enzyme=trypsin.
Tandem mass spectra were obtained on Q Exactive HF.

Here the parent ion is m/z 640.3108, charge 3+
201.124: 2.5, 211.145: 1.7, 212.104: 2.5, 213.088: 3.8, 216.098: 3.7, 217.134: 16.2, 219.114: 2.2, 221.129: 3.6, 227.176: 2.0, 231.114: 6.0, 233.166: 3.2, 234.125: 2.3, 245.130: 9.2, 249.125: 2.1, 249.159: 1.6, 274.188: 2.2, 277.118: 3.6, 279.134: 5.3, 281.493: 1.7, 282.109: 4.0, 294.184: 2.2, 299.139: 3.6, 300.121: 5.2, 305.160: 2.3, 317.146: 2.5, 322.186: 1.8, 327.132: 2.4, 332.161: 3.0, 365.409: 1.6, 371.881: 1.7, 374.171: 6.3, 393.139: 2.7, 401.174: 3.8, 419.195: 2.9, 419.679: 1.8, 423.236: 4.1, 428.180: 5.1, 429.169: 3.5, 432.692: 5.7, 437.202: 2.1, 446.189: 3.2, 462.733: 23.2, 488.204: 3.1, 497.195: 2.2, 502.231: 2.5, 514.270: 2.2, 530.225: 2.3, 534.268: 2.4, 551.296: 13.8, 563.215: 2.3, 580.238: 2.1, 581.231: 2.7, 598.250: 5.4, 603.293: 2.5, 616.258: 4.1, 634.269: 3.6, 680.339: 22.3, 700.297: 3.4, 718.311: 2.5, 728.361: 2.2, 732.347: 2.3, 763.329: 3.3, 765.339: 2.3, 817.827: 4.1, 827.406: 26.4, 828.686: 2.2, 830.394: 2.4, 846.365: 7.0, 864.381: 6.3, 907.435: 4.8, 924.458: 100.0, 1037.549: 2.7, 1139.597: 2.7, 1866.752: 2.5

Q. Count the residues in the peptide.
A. Number of residues: 16.

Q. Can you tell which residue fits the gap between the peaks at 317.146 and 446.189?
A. Spacing 129.043 -> glutamate (E), residue mass 129.043.

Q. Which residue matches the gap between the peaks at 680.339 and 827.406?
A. The two peaks differ by 147.067; this matches phenylalanine (F), residue mass 147.068.

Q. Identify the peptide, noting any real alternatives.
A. QSTESTFTIPFEQTFR
Estimated confidence: firm, 99%

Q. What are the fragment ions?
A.
y2 +FR	322.186
y3 +T	423.236
y4 +Q	551.296
y5 +E	680.339
y6 +F	827.406
y7 +P	924.458
y7²⁺	462.733
y8 +I	1037.549
b2 +QS	216.098
b3 +T	317.146
b4 +E	446.189
b6 +ST	634.269
y2-NH3	305.160
y4-NH3	534.268
y5-NH3²⁺	332.161
y7-NH3	907.435
y12-H2O²⁺	728.361
b3-H2O	299.139
b3-NH3	300.121
b4-H2O	428.180
b6-H2O	616.258
b7-H2O	763.329
b8-H2O	864.381
int. IP	211.145
int. PF-CO	217.134
int. TF-CO	221.129
int. TF-H2O	231.114
int. PF	245.130
int. TF	249.125
int. FE	277.118
int. PFE	374.171
int. STFT	437.202
int. PFEQ	502.231